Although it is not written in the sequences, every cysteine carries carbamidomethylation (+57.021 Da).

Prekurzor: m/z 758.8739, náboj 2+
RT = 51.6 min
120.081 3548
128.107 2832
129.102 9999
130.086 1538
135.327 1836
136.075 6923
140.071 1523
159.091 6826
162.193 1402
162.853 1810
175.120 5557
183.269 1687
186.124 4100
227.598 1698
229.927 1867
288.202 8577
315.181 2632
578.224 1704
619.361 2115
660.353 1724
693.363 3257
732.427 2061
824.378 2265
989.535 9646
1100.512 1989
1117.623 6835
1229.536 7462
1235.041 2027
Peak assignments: 175.120: y1, 288.202: y2, 693.363: y5, 824.378: b8, 1100.512: b10, 1229.536: b11, 120.081: imm(F)
Leading candidate: (-17.03)-QALREAGDEFELR
Certainty: probable
Not ruled out: n/a
Modified residues: cyclisation to pyroglutamate on the N-terminus; Elemental formula: C65H101N19O23; Calculated monoisotopic mass: 1515.7318 Da; Error: +1.0 ppm; Matched intensity: 31%; Protein: Bcl-2-like protein 1 (BCL2L1, Q07817); Protein's organism: Homo sapiens

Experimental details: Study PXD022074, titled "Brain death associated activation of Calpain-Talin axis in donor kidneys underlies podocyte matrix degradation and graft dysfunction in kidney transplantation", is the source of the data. The sample analysed here came from Homo sapiens. Sample details: run type: fraction series; material: kidney cortex biopsy, pooled; fraction: gel slice 19. The proteins had been digested by trypsin. MS instrument: Q Exactive HF.